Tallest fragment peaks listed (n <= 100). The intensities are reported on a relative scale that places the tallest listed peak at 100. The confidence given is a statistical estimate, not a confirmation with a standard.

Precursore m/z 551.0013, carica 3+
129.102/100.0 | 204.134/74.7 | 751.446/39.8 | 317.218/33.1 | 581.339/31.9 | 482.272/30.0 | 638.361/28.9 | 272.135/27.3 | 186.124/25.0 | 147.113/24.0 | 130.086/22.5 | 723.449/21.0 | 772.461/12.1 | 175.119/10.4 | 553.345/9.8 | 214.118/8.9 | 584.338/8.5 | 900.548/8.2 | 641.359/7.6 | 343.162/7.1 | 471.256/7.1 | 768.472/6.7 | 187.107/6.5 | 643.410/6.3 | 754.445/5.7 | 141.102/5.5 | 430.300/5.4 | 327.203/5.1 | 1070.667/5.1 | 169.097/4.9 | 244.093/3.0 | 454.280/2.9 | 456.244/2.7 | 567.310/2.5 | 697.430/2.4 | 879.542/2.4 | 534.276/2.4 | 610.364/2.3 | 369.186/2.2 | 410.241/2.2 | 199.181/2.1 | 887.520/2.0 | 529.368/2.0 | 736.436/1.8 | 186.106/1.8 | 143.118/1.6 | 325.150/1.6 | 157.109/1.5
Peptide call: RDPLVGLKENVIIGK
Reliability: confident
Mods: none
Molecular formula: C74H131N21O21
Error: -0.5 ppm
Backbone bonds with an ion: 13 of 14
Observed mass: 1649.982 Da
Residues whose order the peaks leave open: R1-D2
Fragment ions:
- 129.10: y_1-H2O+
- 130.09: y_1-NH3+
- 147.11: y_1+
- 186.12: y_2-H2O+
- 187.11: y_2-NH3+
- 204.13: y_2+
- 214.12: internal-NV
- 244.09: internal-EN
- 272.14: b_2+
- 317.22: y_3+
- 325.15: internal-ENV-H2O
- 327.20: internal-NVI
- 343.16: internal-ENV
- 369.19: b_3+
- 430.30: y_4+
- 454.28: a_4+
- 456.24: internal-ENVI
- 471.26: internal-KENV
- 482.27: b_4+
- 529.37: y_5+
- 553.35: a_5+
- 581.34: b_5+
- 610.36: a_6+
- 638.36: b_6+
- 643.41: y_6+
- 723.45: a_7+
- 751.45: b_7+
- 754.45: y_7-H2O+
- 772.46: y_7+
- 879.54: b_8+
- 900.55: y_8+
- 1070.67: y_10+

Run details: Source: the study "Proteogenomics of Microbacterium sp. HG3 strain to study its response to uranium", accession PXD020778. Sample: Microbacterium sp. Sample details: strain: HG3. Protein cleavage by trypsin. The data come from Q Exactive HF.